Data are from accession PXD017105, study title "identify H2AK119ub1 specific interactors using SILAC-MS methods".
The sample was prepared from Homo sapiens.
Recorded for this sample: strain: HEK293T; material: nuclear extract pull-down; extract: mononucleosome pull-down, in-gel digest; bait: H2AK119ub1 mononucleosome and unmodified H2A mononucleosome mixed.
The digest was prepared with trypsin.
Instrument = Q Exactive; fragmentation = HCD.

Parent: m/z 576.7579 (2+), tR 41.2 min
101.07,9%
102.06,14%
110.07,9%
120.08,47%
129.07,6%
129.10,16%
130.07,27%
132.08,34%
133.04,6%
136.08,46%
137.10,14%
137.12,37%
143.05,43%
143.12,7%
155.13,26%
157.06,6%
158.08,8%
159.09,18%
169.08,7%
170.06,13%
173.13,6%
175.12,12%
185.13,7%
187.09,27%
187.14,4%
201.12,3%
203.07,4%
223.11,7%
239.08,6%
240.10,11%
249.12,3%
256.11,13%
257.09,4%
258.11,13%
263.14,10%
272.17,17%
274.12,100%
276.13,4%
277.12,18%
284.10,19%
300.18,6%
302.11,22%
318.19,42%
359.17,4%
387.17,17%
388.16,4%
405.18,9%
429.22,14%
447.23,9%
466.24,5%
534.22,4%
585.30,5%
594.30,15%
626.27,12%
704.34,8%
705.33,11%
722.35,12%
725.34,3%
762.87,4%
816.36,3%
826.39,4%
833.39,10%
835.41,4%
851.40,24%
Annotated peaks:
155.13 y1 +K(+8)
318.19 y2 +Y
447.23 y3 +E
594.30 y4 +F
722.35 y5 +Q
851.40 y6 +E
302.11 b2 +DW
137.12 y1-H2O
300.18 y2-H2O
429.22 y3-H2O
704.34 y5-H2O
705.33 y5-NH3
833.39 y6-H2O
284.10 b2-H2O
274.12 a2
240.10 internal EQ-H2O
249.12 internal FE-CO
258.11 internal EQ
276.13 internal QF
277.12 internal FE
387.17 internal EQF-H2O
405.18 internal EQF
534.22 internal EQFE
101.07 Imm-Q
102.06 Imm-E
120.08 Imm-F
136.08 Imm-Y
159.09 Imm-W
Sequence: DWEQFEYK(+8) (0.99)
Elemental formula: C48[13C]6H69N9[15N]2O17; Theoretical neutral mass: 1151.5015 Da; Matched intensity: 61%; Organism: Homo sapiens; Order not shown by the fragments: D1-W2